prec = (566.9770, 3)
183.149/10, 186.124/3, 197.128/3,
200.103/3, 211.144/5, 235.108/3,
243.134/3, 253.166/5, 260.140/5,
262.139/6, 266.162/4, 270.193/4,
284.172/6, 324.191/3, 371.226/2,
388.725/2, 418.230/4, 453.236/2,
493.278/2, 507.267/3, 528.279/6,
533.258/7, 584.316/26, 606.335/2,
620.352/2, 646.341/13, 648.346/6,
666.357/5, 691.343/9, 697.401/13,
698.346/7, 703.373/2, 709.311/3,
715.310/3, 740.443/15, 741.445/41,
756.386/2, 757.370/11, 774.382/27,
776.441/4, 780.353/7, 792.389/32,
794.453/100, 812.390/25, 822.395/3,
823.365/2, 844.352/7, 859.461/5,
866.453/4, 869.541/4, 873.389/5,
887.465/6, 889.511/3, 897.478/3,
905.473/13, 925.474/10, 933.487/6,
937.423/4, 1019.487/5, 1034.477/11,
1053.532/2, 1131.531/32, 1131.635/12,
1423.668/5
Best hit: NKGEVYTIPLGGSVHK (confidence 90%)
Formula: C76H123N21O23
Calculated monoisotopic mass: 1697.9101 Da
From protein: Proteasome subunit beta type-1 (PRE3, P38624)
Organism: Saccharomyces cerevisiae
Measured neutral mass: 1697.909 Da
Marked peaks:
  284.172 y2
  584.316 y6
  697.401 y7
  794.453 y8
  528.279 b5
  691.343 b6
  792.389 b7
  905.473 b8
  453.236 b8++
  266.162 y2-H2O
  776.441 y8-H2O
  388.725 y8-H2O++
  774.382 b7-H2O
  887.465 b8-H2O
  183.149 IP-CO internal
  186.124 KG internal
  211.144 IP internal

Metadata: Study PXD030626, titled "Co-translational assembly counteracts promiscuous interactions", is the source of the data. The sample is from Saccharomyces cerevisiae. Recorded for this sample: material: affinity pull-down eluate. Enzyme: trypsin. Source instrument: Orbitrap Fusion Lumos. The software merged each recognised isotope cluster into one peak at charge 1.